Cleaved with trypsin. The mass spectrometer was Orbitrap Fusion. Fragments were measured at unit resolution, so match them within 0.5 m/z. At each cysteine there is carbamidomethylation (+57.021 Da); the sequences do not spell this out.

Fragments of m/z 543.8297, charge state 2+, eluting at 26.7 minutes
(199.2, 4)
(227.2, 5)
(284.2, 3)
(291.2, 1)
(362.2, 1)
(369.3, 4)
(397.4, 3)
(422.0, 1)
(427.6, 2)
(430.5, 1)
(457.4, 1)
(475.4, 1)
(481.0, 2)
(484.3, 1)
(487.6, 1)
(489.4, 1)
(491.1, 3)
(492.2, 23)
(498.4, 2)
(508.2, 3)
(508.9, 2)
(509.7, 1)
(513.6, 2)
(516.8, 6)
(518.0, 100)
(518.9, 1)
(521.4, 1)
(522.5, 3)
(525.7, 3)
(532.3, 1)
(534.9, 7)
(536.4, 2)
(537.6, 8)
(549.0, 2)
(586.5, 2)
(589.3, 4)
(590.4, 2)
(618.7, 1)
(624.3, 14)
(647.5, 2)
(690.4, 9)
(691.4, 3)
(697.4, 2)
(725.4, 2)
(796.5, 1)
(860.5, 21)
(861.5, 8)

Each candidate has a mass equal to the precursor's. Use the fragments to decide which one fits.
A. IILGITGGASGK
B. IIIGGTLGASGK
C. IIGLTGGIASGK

C, IIGLTGGIASGK.

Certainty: confident
Interpreted peaks: a2 = 199.2, b2 = 227.2, b3 = 284.2, y3 = 291.2, y4 = 362.2, a4 = 369.3, b4 = 397.4, b5 = 498.4, precursor-H2O++ = 534.9, y7 = 589.3, y8 = 690.4, y8 iso1 = 691.4, y10 = 860.5, y10 iso1 = 861.5